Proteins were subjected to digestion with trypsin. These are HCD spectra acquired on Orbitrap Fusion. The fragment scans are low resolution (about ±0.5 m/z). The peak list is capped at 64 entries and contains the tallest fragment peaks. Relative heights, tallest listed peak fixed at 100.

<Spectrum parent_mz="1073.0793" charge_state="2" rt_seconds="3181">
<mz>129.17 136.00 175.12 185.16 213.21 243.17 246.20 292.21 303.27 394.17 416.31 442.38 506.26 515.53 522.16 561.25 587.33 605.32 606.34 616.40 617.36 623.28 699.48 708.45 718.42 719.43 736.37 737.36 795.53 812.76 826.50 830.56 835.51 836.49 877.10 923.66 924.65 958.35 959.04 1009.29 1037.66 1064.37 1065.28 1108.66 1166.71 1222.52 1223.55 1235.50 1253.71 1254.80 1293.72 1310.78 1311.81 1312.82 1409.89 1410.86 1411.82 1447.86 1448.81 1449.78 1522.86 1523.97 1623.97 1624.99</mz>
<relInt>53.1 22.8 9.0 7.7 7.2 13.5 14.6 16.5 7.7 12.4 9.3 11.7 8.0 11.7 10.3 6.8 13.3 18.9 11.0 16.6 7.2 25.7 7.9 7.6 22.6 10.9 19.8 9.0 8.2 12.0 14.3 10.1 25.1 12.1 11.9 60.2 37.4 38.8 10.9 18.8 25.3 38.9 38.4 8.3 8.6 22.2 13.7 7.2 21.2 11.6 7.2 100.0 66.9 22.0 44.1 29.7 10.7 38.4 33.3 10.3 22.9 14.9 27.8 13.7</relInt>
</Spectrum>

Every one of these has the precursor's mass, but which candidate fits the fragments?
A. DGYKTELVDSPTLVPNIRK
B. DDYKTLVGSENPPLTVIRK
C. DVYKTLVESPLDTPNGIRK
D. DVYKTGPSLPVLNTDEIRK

Candidate B. Looking at matched b and y ions, we get 4 for A, 23 for B, 6 for C and 3 for D.

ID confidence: almost certain, 99%
Labelled peaks:
ion	m/z
y1-H2O	129.17
immonium Y	136.00
b2-H2O	213.21
y2	303.27
b3	394.17
y3	416.31
y4	515.53
b4	522.16
b5-H2O	605.32
y5	616.40
y5 M+1	617.36
b5	623.28
a6	708.45
b6-H2O	718.42
b6	736.37
b6 M+1	737.36
y15 2+	812.76
y7	826.50
b7	835.51
b7 M+1	836.49
y8	923.66
y8 M+1	924.65
y17 2+	958.35
y9	1037.66
precursor-H2O 2+	1064.37
b10	1108.66
y10	1166.71
b11	1222.52
b11 M+1	1223.55
y11	1253.71
y11 M+1	1254.80
y12-NH3	1293.72
y12	1310.78
y12 M+1	1311.81
y13	1409.89
y13 M+1	1410.86
y14	1522.86
y14 M+1	1523.97
y15	1623.97
y15 M+1	1624.99